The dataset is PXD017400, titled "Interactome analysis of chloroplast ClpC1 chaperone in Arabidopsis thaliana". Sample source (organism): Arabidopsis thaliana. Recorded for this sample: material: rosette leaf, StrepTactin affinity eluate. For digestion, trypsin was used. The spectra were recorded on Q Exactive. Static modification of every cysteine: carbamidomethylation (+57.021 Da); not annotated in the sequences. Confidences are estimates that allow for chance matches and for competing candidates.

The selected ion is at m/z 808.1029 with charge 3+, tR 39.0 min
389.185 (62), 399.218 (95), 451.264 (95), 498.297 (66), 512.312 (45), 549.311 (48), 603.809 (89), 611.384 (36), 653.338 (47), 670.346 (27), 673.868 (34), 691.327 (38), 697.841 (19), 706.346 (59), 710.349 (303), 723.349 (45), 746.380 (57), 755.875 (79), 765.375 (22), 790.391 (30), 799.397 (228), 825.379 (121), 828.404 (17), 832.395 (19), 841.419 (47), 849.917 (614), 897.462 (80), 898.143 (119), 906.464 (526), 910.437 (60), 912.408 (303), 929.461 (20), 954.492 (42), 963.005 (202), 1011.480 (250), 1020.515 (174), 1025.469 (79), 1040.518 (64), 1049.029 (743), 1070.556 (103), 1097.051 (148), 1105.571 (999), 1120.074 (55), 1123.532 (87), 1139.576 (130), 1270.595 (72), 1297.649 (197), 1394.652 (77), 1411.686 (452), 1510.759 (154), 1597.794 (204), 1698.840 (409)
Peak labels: y3 +LYR (451.26) | y5 +SD (653.34) | y6 +G (710.35) | y7 +N[+0.9840] (825.38) | y8 +S (912.41) | y9 +V (1011.48) | y10 +K (1139.58) | y12 +GT (1297.65) | y13 +N (1411.69) | y13++ (706.35) | y14 +V (1510.76) | y14++ (755.88) | y15 +S (1597.79) | y15++ (799.40) | y16 +T (1698.84) | y16++ (849.92) | y17++ +I (906.46) | y18++ +I (963.01) | y19++ +D (1020.52) | y20++ +G (1049.03) | y21++ +L (1105.57) | b5 (498.30) | b6 +I (611.38) | y13-NH3 (1394.65) | y13-NH3++ (697.84) | y15-H2O++ (790.39) | y16-NH3++ (841.42) | y17-H2O++ (897.46) | y18-NH3++ (954.49) | y20-NH3++ (1040.52) | y21-NH3++ (1097.05)
Rank 1: LVLGDIITSVNGTKVSN[+0.9840]GSDLYR - 99%
Mods: deamidation on N17
Monoisotopic mass: 2421.2751 Da
Bond coverage: 17 of 22
Organism: Arabidopsis thaliana
Stretches of unproven order: L1-V2, G12-T13, S19-D20, L21-R23